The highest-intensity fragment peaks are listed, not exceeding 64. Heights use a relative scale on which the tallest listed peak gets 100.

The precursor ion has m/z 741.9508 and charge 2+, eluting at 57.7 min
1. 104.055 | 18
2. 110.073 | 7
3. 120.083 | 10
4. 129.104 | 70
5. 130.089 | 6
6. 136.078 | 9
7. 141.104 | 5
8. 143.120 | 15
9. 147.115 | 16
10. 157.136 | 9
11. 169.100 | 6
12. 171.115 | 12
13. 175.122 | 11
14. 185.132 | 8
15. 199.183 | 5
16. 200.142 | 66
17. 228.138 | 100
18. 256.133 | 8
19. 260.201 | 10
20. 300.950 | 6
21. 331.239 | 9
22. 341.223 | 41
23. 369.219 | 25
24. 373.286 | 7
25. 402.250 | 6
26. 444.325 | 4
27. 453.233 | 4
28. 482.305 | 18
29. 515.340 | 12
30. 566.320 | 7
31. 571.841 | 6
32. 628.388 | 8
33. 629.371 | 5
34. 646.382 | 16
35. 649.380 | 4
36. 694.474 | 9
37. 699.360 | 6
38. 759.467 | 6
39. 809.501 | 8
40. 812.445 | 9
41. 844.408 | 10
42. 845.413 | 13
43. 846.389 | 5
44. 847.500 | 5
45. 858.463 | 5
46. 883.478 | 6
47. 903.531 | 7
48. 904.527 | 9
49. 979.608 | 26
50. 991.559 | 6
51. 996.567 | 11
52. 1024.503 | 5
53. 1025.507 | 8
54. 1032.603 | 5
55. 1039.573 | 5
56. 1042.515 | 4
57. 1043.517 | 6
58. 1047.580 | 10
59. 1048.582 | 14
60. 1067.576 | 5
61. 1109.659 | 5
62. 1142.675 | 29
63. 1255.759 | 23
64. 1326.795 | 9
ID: [Carbamidomethyl]-VALYGIDHLIALK
Assignment confidence: very likely, 85%
Mods: carbamidomethylation on the N-terminus | Chemical formula: C70H115N17O18 | Error: +17.8 ppm | Intensity explained: 60% | Measured neutral mass: 1481.887 Da | Residues whose order the peaks leave open: G5-I6, H8-L9
Marked peaks: [(147.115, "y1 +K"), (260.201, "y2 +L"), (331.239, "y3 +A"), (444.325, "y4 +I"), (694.474, "y6 +HL"), (809.501, "y7 +D"), (979.608, "y9 +GI"), (1142.675, "y10 +Y"), (571.841, "y10^2"), (1255.759, "y11 +L"), (628.388, "y11^2"), (1326.795, "y12 +A"), (228.138, "b2 +[Carbamidomethyl]-VA"), (341.223, "b3 +L"), (1039.573, "b9"), (130.089, "y1-NH3"), (129.104, "a1"), (200.142, "a2"), (143.120, "int. GI-CO"), (157.136, "int. AL-CO"), (171.115, "int. GI"), (185.132, "int. AL"), (110.073, "immonium H"), (136.078, "immonium Y")]

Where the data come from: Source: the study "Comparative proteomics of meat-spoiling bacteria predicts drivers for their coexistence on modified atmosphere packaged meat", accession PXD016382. Sample conditions: material: bacterial cells; medium: meat simulation medium; time: exponential growth phase. Digest: trypsin. Fragmentation: HCD; instrument: Q Exactive HF-X.